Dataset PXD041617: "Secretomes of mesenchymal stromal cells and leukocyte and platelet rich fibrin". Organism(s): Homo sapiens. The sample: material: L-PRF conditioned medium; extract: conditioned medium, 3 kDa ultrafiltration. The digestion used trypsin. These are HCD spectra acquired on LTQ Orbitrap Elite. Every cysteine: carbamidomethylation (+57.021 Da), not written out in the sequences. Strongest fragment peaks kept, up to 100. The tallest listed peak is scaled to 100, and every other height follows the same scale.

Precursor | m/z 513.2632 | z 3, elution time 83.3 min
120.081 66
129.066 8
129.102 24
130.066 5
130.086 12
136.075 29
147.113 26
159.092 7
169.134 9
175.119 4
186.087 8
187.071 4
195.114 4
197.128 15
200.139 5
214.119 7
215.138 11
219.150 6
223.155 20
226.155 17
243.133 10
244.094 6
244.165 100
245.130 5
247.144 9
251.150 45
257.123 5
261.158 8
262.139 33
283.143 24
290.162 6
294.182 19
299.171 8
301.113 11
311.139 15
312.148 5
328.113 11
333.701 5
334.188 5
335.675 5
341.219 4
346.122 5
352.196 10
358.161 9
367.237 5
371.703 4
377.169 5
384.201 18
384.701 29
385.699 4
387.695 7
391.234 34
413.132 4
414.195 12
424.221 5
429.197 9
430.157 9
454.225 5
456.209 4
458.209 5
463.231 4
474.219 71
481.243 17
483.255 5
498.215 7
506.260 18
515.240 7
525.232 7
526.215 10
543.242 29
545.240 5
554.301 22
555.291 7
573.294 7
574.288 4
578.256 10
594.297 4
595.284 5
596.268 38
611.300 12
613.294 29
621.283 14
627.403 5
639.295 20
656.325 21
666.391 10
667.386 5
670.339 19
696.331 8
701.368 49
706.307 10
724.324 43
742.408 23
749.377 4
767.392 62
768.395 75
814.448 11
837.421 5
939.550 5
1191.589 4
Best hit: HLTEDQIFYFPK
How sure: 0.99
Next best: none
Calculated monoisotopic mass: 1536.7613 Da | Mass error: +4.2 ppm | Intensity explained: 43% | Precursor neutral mass: 1536.768 Da | Termini: one end was not made by the enzyme
Peak annotations: y2 = 244.165 | immonium F = 120.081 | y5 = 701.368 | b2 = 251.150 | b6 = 724.324 | b5 = 596.268 | y3 = 391.234 | immonium Y = 136.075 | y1 = 147.113 | y1-18 = 129.102 | y4 = 554.301 | b10-17^2 = 639.295 | a2 = 223.155 | b4 = 481.243 | y2-18 = 226.155 | y1-17 = 130.086 | y6 = 814.448 | internal TED-18 = 328.113 | b5-18 = 578.256 | b3 = 352.196 | b6-18 = 706.307 | b11^2 = 696.331 | internal IFY = 424.221 | b3-18 = 334.188 | b7 = 837.421 | internal TED = 346.122 | internal FYF = 458.209 | b4-18 = 463.231